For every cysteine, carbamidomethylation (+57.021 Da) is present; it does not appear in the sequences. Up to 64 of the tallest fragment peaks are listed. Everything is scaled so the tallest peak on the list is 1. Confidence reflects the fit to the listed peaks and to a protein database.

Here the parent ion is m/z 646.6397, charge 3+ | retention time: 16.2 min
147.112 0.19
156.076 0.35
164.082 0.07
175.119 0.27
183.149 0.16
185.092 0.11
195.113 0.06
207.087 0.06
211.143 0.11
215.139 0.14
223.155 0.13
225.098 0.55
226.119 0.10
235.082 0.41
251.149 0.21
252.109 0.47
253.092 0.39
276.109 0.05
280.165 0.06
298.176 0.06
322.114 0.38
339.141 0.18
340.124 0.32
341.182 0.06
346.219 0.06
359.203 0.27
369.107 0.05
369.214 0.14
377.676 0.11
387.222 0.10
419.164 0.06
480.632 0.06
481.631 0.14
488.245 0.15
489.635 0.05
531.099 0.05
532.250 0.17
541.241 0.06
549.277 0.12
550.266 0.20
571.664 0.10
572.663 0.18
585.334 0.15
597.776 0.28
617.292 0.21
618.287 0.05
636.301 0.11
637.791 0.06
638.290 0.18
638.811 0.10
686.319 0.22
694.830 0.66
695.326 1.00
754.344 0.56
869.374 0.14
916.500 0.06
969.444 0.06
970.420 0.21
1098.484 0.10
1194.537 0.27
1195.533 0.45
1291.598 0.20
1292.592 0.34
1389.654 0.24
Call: NHSPLPPPQTN(deam)HEEPSR - 99%
PTMs: deamidation on N11 | Elemental formula: C82H124N26O29 | Calculated monoisotopic mass: 1936.9028 Da | Intensity explained: 64% | Backbone bonds with an ion: 13 of 16 | Protein match: Lymphocyte cytosolic protein 2 (LCP2, Q13094) | Residues: 205-221 | Species: Homo sapiens | Neutral mass: 1936.897 Da | Order not fixed by the main ion series: N1-H2, P4-L5, P15-S16
Assigned peaks: 175.119 -> y1; 359.203 -> y3; 488.245 -> y4; 617.292 -> y5; 754.344 -> y6; 377.676 -> y6++; 869.374 -> y7; 970.420 -> y8; 1098.484 -> y9; 1195.533 -> y10; 1292.592 -> y11; 1389.654 -> y12; 695.326 -> y12++; 252.109 -> b2; 339.141 -> b3; 549.277 -> b5; 637.791 -> y11-H2O++; 638.290 -> y11-NH3++; 686.319 -> y12-H2O++; 235.082 -> b2-NH3; 322.114 -> b3-NH3; 419.164 -> b4-NH3; 532.250 -> b5-NH3; 183.149 -> internal PL-CO; 185.092 -> internal SP; 195.113 -> internal PP; 207.087 -> internal HS-H2O; 211.143 -> internal PL; 225.098 -> internal HS; 226.119 -> internal PQ; 253.092 -> internal N(deam)H; 280.165 -> internal SPL-H2O; 298.176 -> internal SPL; 636.301 -> internal PPPQTN(deam)

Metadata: The specimen is from Homo sapiens. Experimental condition: strain: HEK293T; material: virus-like particles; genotype: GAG-unrelated bait (control). Protease used: trypsin. Method used for fragmentation: HCD.